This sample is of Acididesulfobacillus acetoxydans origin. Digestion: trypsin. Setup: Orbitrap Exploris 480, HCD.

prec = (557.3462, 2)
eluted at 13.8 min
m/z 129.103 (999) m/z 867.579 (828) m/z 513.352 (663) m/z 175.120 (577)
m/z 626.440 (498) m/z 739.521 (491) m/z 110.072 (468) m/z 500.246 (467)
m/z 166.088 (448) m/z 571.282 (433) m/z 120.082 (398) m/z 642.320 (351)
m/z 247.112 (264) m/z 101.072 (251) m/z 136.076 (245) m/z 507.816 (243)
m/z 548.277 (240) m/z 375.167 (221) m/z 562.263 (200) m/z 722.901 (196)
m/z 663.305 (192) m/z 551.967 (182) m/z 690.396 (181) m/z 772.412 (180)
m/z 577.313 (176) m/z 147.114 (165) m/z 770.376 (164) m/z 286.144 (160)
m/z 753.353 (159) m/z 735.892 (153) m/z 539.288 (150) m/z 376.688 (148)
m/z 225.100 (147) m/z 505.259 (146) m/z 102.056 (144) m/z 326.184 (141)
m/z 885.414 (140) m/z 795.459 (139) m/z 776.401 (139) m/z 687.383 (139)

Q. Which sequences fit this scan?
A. VM(+15.99)QILPIRK
Confidence: 0.99

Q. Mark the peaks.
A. 147.11: y1; 513.35: y4; 626.44: y5; 739.52: y6; 867.58: y7; 507.82: y8^2; 247.11: b2; 375.17: b3; 129.10: y1-H2O; 101.07: imm Q
Another precursor seems to contribute: VKHETSLEFNSADQAAGMHR/4 at m/z 557.77, with 175.12: y1; 500.25: y4; 571.28: y5; 642.32: y6; 770.38: y7